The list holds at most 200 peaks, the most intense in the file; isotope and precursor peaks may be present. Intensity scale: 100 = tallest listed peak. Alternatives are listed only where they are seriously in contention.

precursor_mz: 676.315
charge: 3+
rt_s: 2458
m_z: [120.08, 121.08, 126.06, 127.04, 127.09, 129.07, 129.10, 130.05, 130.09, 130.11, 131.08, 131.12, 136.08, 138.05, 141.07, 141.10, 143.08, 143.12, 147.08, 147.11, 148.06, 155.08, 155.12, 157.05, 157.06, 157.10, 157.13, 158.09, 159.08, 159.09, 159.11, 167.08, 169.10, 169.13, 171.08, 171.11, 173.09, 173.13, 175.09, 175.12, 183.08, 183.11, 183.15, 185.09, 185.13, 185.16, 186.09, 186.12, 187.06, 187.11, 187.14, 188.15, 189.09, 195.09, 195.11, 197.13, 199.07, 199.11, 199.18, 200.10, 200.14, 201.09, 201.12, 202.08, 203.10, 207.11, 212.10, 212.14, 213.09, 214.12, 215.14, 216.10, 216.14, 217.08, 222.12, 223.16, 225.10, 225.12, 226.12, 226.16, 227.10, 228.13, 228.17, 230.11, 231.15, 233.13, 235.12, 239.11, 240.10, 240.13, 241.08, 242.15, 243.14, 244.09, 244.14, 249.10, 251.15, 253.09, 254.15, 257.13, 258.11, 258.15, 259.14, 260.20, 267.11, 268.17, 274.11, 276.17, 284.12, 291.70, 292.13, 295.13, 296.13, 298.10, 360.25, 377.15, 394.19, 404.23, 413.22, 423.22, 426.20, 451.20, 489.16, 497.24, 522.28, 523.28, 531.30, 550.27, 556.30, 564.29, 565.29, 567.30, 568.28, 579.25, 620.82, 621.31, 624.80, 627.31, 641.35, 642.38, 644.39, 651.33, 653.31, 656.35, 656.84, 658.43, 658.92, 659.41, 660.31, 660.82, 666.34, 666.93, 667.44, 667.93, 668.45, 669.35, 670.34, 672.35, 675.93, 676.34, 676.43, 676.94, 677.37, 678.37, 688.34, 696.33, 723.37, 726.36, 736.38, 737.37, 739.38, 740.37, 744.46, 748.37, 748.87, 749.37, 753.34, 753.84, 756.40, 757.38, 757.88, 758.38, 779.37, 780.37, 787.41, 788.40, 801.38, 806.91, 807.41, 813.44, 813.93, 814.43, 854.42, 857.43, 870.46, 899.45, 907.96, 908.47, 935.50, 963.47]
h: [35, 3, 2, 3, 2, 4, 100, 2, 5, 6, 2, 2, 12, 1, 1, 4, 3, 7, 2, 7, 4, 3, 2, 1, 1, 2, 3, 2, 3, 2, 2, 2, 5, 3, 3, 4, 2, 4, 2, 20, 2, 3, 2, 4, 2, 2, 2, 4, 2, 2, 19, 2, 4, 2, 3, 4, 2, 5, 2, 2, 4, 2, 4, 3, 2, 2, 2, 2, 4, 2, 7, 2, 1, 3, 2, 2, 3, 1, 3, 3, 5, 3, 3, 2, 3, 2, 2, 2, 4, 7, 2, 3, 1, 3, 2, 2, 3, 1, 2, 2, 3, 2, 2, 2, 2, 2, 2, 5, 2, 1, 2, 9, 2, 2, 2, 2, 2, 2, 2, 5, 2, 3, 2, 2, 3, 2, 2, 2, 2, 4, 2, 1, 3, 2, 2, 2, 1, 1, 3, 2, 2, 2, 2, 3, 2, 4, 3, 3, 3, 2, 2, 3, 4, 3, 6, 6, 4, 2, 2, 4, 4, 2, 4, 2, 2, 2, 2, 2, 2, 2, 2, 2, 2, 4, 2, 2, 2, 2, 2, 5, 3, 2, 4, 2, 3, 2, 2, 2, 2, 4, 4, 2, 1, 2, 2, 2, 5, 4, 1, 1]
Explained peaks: 148.06 (y1), 295.13 (y2), 423.22 (y3), 522.28 (y4), 723.37 (y6), 276.17 (b2), 404.23 (b3), 669.35 (b5), 579.25 (b9^2), 130.05 (y1-18), 259.14 (b2-17), 651.33 (b5-18), 641.35 (a5), 120.08 (immonium F), 121.08 (immonium F 13C), 296.13 (y2 13C), 670.34 (b5 13C)
Proposed sequence: FKQQHPEM(ox)DFSNVKFE - good, 90%
Elemental formula: C91H131N23O28S
Monoisotopic mass: 2025.9255 Da
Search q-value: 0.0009
Precursor neutral mass: 2025.923 Da

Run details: The digesting enzyme was trypsin. Recorded with HCD fragmentation (instrument: Q Exactive).